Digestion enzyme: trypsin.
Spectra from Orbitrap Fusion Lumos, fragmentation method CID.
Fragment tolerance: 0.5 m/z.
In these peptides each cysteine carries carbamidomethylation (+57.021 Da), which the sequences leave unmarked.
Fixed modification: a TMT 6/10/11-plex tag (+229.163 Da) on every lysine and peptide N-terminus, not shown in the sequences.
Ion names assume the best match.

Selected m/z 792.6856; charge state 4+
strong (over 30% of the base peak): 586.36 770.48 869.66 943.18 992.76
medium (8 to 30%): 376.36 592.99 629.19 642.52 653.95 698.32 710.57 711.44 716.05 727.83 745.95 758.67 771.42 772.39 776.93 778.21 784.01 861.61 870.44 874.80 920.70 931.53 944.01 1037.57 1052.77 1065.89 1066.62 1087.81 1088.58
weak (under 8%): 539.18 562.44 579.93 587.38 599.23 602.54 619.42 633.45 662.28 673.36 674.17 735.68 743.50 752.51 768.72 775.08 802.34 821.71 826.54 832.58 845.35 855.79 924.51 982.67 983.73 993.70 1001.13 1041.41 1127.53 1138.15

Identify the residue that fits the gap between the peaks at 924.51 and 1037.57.
Subtraction gives 113.06, which matches the residue mass of leucine or isoleucine (L/I) (113.08).

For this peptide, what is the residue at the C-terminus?
R, arginine.

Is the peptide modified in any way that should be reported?
The answer is yes: oxidation on M9.

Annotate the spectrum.
586.36 -> b3+, 587.38 -> b3+ isotope, 592.99 -> b9++, 629.19 -> y14+++, 642.52 -> y11++ or b10++, 673.36 -> y5+, 716.05 -> b11++, 752.51 -> b5-H2O+, 770.48 -> b5+, 771.42 -> b5+ isotope, 802.34 -> y6+, 869.66 -> y13++, 924.51 -> b7+, 943.18 -> y14++ or b13++, 992.76 -> y15++, 1037.57 -> b8+, 1065.89 -> y16++

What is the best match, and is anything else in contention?
  DQIPSPGLM(+15.99)VFPKPVTALEYTFSR, probability 99%

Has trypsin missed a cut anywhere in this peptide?
Count: 0.

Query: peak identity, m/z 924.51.
The ion at m/z 924.51 is b7+, corresponding to the first 7 residues (DQIPSPG), charge 1+.

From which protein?
Sodium/potassium-transporting ATPase subunit beta-3 (ATP1B3, P54709), residues 74 to 97.

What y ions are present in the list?
y5, y6, y13, y14, y15 and y16.